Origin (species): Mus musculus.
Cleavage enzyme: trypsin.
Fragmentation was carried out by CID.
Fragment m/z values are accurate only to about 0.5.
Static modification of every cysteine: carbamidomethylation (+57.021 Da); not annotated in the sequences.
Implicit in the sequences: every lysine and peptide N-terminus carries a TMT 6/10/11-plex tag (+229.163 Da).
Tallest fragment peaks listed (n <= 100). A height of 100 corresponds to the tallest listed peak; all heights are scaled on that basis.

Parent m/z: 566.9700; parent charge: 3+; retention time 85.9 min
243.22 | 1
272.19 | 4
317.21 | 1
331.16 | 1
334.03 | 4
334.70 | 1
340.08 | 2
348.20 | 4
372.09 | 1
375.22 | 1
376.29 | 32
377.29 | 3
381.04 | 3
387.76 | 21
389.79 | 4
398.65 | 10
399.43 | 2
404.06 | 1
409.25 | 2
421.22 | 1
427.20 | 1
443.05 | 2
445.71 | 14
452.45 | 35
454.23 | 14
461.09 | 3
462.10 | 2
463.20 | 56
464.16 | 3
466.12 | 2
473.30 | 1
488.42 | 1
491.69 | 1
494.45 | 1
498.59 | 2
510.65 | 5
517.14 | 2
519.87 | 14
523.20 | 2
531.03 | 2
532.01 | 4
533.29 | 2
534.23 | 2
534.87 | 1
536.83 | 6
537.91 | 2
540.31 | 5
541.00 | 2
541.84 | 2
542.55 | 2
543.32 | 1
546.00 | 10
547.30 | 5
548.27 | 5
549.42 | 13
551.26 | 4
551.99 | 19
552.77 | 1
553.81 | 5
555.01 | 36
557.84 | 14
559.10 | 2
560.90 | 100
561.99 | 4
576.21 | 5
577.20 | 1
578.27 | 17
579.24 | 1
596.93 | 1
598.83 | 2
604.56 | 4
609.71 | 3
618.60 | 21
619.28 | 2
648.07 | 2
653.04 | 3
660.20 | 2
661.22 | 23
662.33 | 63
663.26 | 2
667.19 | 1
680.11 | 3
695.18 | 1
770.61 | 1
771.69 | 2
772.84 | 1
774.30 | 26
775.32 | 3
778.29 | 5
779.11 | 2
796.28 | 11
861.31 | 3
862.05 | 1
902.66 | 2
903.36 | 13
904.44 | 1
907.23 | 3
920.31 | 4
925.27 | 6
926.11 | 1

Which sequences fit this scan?
* SSSGLLEW[Dioxidation]DSK	0.90

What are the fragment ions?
{"560.90": "parent-H2O^3+", "662.33": "b10^2+", "463.20": "y2 or a3", "452.45": "b7^2+", "376.29": "y1", "774.30": "b6", "661.22": "b5", "618.60": "b9^2+", "387.76": "b6^2+", "578.27": "y3", "519.87": "y6^2+", "454.23": "y5-H2O^2+", "903.36": "b7", "796.28": "y4", "398.65": "y4^2+", "925.27": "y5", "576.21": "y7^2+", "778.29": "y4-H2O", "377.29": "y1 M+1", "775.32": "b6 M+1", "779.11": "y4-H2O M+1", "579.24": "y3 M+1", "904.44": "b7 M+1", "926.11": "y5 M+1"}

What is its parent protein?
Heterogeneous nuclear ribonucleoprotein L (Hnrnpl, Q8R081), residues 539 to 549.

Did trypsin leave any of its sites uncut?
None were missed.